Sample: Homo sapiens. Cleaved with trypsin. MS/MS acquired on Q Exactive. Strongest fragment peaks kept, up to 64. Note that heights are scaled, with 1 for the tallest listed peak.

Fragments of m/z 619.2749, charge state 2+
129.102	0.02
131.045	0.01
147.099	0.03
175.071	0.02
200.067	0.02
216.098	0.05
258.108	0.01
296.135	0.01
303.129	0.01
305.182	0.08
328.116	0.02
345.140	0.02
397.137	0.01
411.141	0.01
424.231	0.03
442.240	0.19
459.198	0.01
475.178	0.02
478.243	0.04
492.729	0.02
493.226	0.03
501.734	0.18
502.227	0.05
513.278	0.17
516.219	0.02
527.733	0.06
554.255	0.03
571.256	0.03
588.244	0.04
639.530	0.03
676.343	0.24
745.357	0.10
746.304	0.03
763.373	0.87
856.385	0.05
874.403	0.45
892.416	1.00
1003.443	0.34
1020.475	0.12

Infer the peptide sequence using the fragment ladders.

The precursor m/z of 619.2749 at charge 2+ translates to a neutral mass of 1236.535 Da.

y series (read from the C-terminus; start 19.018, water plus a proton):
y? 305.182: +286.164 = an open gap
y? 442.240: +137.058 = H
y? 513.278: +71.038 = A
y? 676.343: +163.065 = Y
y? 763.373: +87.030 = S
y? 892.416: +129.043 = E
y? 1020.475: +128.059 = Q
Whole peptide (MH+) minus the last y ion: 217.07 = maybe C(+57.02) + G; order not shown

In the b series, reading runs from the N-terminus and begins at a proton (1.007):
b1 131.045: +130.038 = S with the terminal +43.01
b? 475.178: +344.133 = an open gap

Between the cleavages of b 131.045 and y 1020.475, by the precursor mass: 87.03 = S

Combined: [Carbamyl]-SSQESYAH<gap 286.164>. These steps give only the mass of each gap.

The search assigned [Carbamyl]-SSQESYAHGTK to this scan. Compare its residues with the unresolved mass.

GTK accounts for the 286.164 gap (calc. 286.164).
The whole peptide comes to 1236.537 Da, against 1236.535 measured.

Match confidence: 0.90
Identified fragments: 305.18 is y3; 442.24 is y4; 513.28 is y5; 676.34 is y6; 763.37 is y7; 892.42 is y8; 1020.48 is y9; 554.26 is y10(2+); 131.05 is b1; 475.18 is b4; 129.10 is y1-18; 424.23 is y4-18; 745.36 is y7-18; 874.40 is y8-18; 1003.44 is y9-17; 501.73 is y9-18(2+); 502.23 is y9-17(2+); 200.07 is b2-18; 216.10 is int SQ; 258.11 is int QE; 296.14 is int HGT; 345.14 is int SQE; 459.20 is int SYAH